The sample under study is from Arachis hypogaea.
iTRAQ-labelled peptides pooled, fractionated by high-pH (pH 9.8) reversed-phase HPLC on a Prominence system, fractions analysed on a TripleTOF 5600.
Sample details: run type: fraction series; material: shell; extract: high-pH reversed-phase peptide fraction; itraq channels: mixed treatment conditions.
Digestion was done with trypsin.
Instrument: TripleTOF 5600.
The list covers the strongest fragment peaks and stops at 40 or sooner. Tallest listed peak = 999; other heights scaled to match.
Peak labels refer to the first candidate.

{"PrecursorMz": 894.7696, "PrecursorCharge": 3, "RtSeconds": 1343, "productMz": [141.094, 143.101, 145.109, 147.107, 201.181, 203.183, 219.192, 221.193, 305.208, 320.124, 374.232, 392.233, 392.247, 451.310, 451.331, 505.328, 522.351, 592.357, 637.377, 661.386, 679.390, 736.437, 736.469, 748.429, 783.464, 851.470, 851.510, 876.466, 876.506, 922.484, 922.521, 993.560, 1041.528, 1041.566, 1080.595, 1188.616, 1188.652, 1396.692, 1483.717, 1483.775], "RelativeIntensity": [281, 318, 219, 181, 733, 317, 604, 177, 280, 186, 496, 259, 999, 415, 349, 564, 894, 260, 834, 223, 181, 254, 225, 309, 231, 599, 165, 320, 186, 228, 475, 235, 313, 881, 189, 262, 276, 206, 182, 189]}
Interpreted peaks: 451.310 y1+ | 522.351 y2+ | 637.377 y3+ | 736.437 y4+ | 851.470 y5+ | 922.521 y6+ | 993.560 y7+ | 1080.595 y8+ | 392.247 b1+ | 505.328 b2+ | 592.357 b3+ | 679.390 b4+ | 1041.566 b7+ | 1188.616 b8+ | 661.386 b4-H2O+ | 748.429 b5-H2O+ | 876.466 b6-H2O+ | 320.124 int. FGD
Match: [iTRAQ8plex]-SISSSQFFGDQNSAADVDAK[iTRAQ8plex]
Confidence: almost certain
Calculated mass: 2681.3394 Da | Precursor error: -19.5 ppm | Intensity explained: 56% | Source protein: Arf-GAP domain-containing protein (Ahy_A01g004093, A0A445EVC7) | Protein positions: 263-282 | Taxon: Arachis hypogaea | Precursor neutral mass: 2681.287 Da | Stretches of unproven order: S5-F7, G9-N12